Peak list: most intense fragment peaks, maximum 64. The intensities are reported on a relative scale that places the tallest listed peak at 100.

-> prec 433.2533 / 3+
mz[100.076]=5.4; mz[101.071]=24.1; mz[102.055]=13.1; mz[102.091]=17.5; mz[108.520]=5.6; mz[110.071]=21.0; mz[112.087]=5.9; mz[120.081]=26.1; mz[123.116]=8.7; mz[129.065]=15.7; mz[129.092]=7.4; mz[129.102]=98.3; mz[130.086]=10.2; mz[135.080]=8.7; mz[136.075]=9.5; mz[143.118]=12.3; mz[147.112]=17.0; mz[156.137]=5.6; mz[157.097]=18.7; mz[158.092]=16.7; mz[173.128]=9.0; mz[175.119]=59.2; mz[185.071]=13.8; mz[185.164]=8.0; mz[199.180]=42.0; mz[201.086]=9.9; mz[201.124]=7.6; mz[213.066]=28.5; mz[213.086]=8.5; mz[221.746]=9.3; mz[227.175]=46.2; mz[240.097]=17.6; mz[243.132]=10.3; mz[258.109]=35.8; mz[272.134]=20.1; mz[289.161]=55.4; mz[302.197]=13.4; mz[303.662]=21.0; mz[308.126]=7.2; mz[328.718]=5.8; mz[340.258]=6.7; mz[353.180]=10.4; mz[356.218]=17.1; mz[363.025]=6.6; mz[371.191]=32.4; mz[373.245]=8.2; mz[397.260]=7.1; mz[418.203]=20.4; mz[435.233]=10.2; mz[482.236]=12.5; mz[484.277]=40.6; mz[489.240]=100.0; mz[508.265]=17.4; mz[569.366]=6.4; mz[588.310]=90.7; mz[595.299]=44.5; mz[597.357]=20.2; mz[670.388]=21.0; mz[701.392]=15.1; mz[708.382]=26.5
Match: LLEQILVAENR
Confidence: firm
Molecular formula: C57H100N16O18 | Mass error: -1.6 ppm | Share of listed intensity explained: 55% | Backbone bonds with an ion: 9 of 10 | Protein match: NAD(+) hydrolase SARM1 (SARM1, Q6SZW1) | Observed mass: 1296.738 Da | Residues whose order the peaks leave open: none
Ions assigned:
101.071,immonium Q
102.055,immonium E
112.087,immonium R-NH3
158.092,y1-NH3
175.119,y1
199.180,a2
201.086,int(AE)
227.175,b2
240.097,int(EQ-H2O)
243.132,int(LE)
258.109,int(EQ)
272.134,y2-NH3
289.161,y2
353.180,int(LEQ-H2O)
356.218,b3
371.191,int(LEQ)
418.203,y3
484.277,b4
489.240,y4
569.366,a5
588.310,y5
597.357,b5
701.392,y6

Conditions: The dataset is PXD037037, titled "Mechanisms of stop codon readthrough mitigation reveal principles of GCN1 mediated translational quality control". Species listed for the study: Caenorhabditis elegans and Homo sapiens. Proteolytic enzyme: trypsin. MS2 spectra: HCD, acquired on Q Exactive HF.